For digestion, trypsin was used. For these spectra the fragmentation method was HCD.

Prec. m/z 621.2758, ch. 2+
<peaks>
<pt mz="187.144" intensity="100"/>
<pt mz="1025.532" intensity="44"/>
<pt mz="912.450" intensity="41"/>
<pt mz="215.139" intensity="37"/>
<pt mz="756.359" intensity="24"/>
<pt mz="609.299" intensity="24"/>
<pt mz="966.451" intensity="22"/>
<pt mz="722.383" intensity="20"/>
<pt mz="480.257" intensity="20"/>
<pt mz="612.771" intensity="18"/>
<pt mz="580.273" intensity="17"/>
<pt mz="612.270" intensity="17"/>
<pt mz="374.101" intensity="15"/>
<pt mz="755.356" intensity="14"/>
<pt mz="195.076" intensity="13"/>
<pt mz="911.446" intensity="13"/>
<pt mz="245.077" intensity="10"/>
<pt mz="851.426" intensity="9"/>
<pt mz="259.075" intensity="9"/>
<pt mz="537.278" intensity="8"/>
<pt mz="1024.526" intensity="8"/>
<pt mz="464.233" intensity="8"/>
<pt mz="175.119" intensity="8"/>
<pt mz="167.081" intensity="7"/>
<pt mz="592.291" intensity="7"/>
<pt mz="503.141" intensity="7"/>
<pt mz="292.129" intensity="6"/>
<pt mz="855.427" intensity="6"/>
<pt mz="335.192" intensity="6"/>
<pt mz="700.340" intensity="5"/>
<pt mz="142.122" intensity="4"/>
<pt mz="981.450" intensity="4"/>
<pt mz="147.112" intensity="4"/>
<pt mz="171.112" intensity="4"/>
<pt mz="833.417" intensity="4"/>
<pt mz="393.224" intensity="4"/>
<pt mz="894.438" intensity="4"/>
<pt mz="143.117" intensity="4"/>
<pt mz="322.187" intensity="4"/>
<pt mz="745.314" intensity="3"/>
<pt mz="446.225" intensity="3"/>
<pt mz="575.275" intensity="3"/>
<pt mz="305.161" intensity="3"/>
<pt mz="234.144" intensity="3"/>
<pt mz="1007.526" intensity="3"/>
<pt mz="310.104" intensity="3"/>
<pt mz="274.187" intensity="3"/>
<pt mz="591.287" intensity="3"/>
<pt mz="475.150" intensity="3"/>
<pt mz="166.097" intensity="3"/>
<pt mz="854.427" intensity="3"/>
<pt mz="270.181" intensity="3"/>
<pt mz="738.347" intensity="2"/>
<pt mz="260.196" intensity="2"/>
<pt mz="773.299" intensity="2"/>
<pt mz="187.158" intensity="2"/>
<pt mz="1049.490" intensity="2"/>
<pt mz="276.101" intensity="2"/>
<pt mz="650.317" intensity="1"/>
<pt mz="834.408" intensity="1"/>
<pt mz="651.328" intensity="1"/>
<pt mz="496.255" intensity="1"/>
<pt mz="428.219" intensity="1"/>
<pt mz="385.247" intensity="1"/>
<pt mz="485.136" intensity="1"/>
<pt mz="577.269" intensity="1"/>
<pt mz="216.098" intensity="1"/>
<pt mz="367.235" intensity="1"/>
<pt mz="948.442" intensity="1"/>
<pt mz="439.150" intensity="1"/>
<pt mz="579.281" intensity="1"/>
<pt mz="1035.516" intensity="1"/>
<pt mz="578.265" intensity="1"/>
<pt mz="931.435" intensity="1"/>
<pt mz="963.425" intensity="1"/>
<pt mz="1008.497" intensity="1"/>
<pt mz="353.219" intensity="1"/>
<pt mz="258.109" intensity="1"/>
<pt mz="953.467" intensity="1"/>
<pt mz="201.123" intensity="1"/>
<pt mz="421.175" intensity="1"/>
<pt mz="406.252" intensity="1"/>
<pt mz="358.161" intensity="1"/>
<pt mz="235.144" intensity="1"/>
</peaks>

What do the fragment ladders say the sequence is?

The precursor has m/z 621.2758 and charge 2+, which gives a neutral mass of 1240.537 Da.

For the y series, read from the C-terminus and start from water plus a proton (19.018):
y1 175.119: +156.101 = R
y2 322.187: +147.068 = F
y3 393.224: +71.037 = A
y4 480.257: +87.033 = S
y5 609.299: +129.042 = E
y6 722.383: +113.084 = L/I
y7 851.426: +129.043 = E
y8 966.451: +115.025 = D
From the last y ion up to MH+: 275.09 = a gap that could be M(+15.99) + Q

Together the steps give [gap 275.09]DELESAFR, with each open stretch written as its mass. Mass does not tell L from I, so L stands for either.

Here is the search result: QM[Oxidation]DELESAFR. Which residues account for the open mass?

275.09 Da is QM[Oxidation], whose residues add up to 275.094.
The peptide's calculated mass is 1240.539 Da.

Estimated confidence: 0.99
Peak labels: 175.119 [y1], 259.075 [b2-NH3], 276.101 [b2], 305.161 [y2-NH3], 322.187 [y2], 358.161 [internal DEL], 374.101 [b3-NH3], 393.224 [y3], 480.257 [y4], 503.141 [b4-NH3], 591.287 [y5-H2O], 609.299 [y5], 612.270 [precursor-H2O 2+], 612.771 [precursor-H2O 2+ isotope], 722.383 [y6], 833.417 [y7-H2O], 851.426 [y7], 948.442 [y8-H2O], 966.451 [y8], 1049.490 [y9-CH4SO]
Probable second peptide in the scan: TILGVYQETSK, 2+, precursor 619.83. Ions: 147.112 [y1], 215.139 [b2], 234.144 [y2], 335.192 [y3], 385.247 [b4], 464.233 [y4], 592.291 [y5], 755.356 [y6], 854.427 [y7], 911.446 [y8], 1024.526 [y9]